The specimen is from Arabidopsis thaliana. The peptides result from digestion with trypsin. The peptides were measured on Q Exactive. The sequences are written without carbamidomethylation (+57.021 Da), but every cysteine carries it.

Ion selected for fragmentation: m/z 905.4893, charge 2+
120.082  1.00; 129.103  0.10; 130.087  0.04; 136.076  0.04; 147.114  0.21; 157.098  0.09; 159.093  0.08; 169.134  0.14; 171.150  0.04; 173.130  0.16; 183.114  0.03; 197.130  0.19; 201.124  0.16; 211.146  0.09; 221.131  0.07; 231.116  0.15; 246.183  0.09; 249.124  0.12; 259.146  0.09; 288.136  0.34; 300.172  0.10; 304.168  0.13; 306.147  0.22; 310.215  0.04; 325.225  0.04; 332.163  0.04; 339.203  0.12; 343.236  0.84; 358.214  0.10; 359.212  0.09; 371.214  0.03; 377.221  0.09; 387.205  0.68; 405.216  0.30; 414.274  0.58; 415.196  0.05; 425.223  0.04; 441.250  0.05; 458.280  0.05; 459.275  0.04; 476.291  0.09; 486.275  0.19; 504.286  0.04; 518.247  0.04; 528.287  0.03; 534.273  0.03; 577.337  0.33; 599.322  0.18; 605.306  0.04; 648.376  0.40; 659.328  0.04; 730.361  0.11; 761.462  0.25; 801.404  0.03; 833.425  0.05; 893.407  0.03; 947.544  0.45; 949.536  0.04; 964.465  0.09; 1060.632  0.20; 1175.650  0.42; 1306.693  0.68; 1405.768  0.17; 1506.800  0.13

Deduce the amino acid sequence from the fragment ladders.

The precursor appears at m/z 905.4893 with charge 2+; its neutral mass is 1808.964 Da.

y ladder, read from the C-terminal end, beginning with water plus a proton (19.018):
y1 147.114: +128.096 = K
y2 246.183: +99.069 = V
y3 343.236: +97.053 = P
y4 414.274: +71.038 = A
y5 577.337: +163.063 = Y
y6 648.376: +71.039 = A
y7 761.462: +113.086 = L/I
y8 947.544: +186.082 = W
y9 1060.632: +113.088 = L/I
y10 1175.650: +115.018 = D
y11 1306.693: +131.043 = M
y12 1405.768: +99.075 = V
y13 1506.800: +101.032 = T
Last y ion to MH+: 303.17 = a gap consistent with F + R

b series | from N-terminus | start H+ (1.007):
b? 157.098: +156.091 = a gap consistent with R, or G + V
b? 304.168: +147.070 = F
b? 405.216: +101.048 = T
b? 504.286: +99.070 = V

Partial sequence: (156.091 Da)FTVMDLWLAYAPVK. Read L as L or I.

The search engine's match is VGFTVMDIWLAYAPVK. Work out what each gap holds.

The gap of 156.091 is VG, calculated 156.090.
Total: 1808.954 Da calculated, 1808.964 Da from the precursor.

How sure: 0.99
Explained peaks:
147.114,y1
246.183,y2
343.236,y3
414.274,y4
577.337,y5
648.376,y6
761.462,y7
947.544,y8
1060.632,y9
1175.650,y10
1306.693,y11
1405.768,y12
1506.800,y13
157.098,b2
304.168,b3
405.216,b4
504.286,b5
130.087,y1-NH3
325.225,y3-H2O
387.205,b4-H2O
486.275,b5-H2O
129.103,a2
377.221,a4
476.291,a5
169.134,internal-PV-CO
173.130,internal-TV-CO
183.114,internal-TV-H2O
197.130,internal-PV
201.124,internal-TV
221.131,internal-FT-CO
231.116,internal-VM
249.124,internal-FT
288.136,internal-GFT-H2O
300.172,internal-IW
306.147,internal-GFT
332.163,internal-YAP
528.287,internal-DIWL
534.273,internal-WLAY
120.082,imm(F)
136.076,imm(Y)
159.093,imm(W)